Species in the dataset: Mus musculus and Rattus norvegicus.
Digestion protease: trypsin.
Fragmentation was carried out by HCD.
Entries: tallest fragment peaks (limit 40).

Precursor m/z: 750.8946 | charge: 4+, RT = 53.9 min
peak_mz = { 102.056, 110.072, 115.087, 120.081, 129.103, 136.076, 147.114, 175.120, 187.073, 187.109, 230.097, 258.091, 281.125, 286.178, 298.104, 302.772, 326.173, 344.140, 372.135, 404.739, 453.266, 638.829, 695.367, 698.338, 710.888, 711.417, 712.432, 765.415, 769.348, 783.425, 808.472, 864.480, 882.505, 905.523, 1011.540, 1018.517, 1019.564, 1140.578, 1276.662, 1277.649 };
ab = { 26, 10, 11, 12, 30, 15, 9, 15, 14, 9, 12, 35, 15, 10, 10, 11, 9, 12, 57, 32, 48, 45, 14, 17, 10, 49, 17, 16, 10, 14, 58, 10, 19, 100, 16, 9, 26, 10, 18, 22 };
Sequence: ETVKPVEVEEGESVVLPC[Carbamidomethyl]NPPPSAAPLR
Assignment confidence: very likely, 90%
Formula: C131H214N34O44S
Calculated monoisotopic mass: 2999.5274 Da
Precursor error: +7.3 ppm
Explained intensity: 77%
Neutral mass: 2999.549 Da
Interpreted peaks: y9 at 905.523 | y8 at 808.472 | internal PC[Carbamidomethyl]N at 372.135 | y7 at 711.417 | y9^2 at 453.266 | y12^2 at 638.829 | internal PC[Carbamidomethyl] at 258.091 | y8^2 at 404.739 | a1 at 102.056 | y10 at 1019.564 | b8 at 882.505 | y12 at 1276.662 | b13-18^2 at 698.338 | b9 at 1011.540 | b7-18 at 765.415 | y1 at 175.120 | internal EG at 187.073 | y13^2 at 695.367 | b7 at 783.425 | internal PC[Carbamidomethyl]-28 at 230.097 | internal SVV at 286.178 | b10 at 1140.578 | b8-18 at 864.480 | internal PVE at 326.173 | internal SV at 187.109